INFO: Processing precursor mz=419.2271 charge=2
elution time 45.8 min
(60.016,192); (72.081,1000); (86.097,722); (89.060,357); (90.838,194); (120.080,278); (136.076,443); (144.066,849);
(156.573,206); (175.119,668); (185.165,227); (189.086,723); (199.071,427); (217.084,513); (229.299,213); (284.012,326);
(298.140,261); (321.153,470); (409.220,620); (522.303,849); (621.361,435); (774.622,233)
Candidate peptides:
1. DTVIAYR - 99%
Modifications: none; Calculated mass: 836.4392 Da; Precursor error: +0.5 ppm; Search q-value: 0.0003; Source protein: Peptide chain release factor 1 (prfA, Q04KR4); Organism: Streptococcus pneumoniae; Observed mass: 836.440 Da; Order taken from the database: D1-T2, A5-Y6
Assignments: y1 +R = 175.119 | y3 +AY = 409.220 | y4 +I = 522.303 | b2 +DT = 217.084 | y2-NH3 = 321.153 | b2-H2O = 199.071 | b3-H2O = 298.140 | a2 = 189.086 | imm. V = 72.081 | imm. L/I = 86.097 | imm. Y = 136.076

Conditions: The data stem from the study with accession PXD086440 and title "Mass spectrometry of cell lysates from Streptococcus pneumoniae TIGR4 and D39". The study's record names Streptococcus pneumoniae TIGR4 and Streptococcus pneumoniae D39. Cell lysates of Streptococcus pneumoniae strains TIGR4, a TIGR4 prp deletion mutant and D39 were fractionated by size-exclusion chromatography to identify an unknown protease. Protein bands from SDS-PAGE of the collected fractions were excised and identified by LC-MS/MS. Proteolytic enzyme: trypsin. Acquired on Q Exactive HF.